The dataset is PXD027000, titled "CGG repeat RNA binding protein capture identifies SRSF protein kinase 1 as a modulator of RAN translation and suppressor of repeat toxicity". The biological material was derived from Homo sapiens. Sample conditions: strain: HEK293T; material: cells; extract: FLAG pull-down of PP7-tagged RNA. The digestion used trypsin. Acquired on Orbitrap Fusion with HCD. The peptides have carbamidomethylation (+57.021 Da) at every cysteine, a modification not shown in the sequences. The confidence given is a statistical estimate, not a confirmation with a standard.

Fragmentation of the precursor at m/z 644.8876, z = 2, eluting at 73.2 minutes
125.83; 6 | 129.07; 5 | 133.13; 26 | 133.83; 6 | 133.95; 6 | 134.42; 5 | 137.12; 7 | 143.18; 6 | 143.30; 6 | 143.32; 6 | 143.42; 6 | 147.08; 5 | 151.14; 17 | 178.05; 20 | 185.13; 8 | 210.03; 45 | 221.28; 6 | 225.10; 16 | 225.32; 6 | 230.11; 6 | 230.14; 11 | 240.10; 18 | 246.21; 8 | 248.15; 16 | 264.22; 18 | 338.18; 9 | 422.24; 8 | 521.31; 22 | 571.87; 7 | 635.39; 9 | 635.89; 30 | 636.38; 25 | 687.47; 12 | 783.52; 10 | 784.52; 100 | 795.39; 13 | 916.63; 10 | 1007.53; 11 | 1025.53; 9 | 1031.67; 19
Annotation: 784.52 y7; 635.89 precursor-18(2+); 133.13 y1-18; 636.38 precursor-17(2+); 521.31 int PPNLV; 1031.67 y9; 240.10 b2-18; 264.22 y2; 151.14 y1; 248.15 int DK(+4.03); 795.39 b7-18; 687.47 y6; 1007.53 b9-18; 916.63 y8; 422.24 int PPNL; 246.21 y2-18; 230.11 a2
Proposed peptide: EQDK(+4.03)PPNLVLK(+4.03) (confidence 0.99)
Precursor error: -2.5 ppm
Intensity explained: 62%
Bonds covered: 6 of 10
Protein's organism: Homo sapiens
Residues the ladder does not order: E1-Q2, P6-V9